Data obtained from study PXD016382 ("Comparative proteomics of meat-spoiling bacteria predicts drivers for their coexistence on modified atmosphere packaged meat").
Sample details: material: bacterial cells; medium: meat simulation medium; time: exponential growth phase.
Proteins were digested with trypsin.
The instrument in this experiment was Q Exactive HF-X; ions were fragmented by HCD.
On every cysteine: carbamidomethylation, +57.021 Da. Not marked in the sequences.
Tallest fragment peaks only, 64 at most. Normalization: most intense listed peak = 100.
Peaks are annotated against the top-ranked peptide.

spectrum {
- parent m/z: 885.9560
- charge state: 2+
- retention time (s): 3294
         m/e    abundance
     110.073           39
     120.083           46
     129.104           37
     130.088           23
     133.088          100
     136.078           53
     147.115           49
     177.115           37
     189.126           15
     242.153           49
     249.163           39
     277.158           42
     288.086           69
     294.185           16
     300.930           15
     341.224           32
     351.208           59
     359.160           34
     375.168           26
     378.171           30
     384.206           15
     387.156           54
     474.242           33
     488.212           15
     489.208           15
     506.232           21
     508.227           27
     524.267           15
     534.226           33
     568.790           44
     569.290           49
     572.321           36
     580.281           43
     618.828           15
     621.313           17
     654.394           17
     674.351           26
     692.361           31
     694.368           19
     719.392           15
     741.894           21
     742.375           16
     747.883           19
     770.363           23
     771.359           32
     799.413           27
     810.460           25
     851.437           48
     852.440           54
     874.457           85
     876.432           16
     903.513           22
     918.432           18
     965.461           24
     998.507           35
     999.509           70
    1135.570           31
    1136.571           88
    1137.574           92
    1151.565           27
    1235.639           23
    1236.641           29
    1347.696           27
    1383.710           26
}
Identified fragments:
* 120.083 = immonium F
* 136.078 = immonium Y
* 249.163 = a2
* 277.158 = b2
* 474.242 = int. PGGYV
* 568.790 = y10^2+
* 569.290 = y10^2+ isotope
* 621.313 = y5
* 674.351 = y13^2+
* 747.883 = y14^2+
* 810.460 = y8-CH4SO
* 874.457 = y8
* 1136.571 = y10
* 1137.574 = y10 isotope
* 1347.696 = y13
Putative peptide: YIFPGGYVPGVAEM[+15.9949]VR
Reliability: 90%
Mass error: +9.2 ppm
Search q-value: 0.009
Protein match: Class I SAM-dependent methyltransferase (CKN69_03590, A0A2R7ZTL5)
Location: 285-300
Organism: Carnobacterium divergens
Stretches of unproven order: Y1-I2, P4-G6, Y7-V8, P9-V11, A12-R16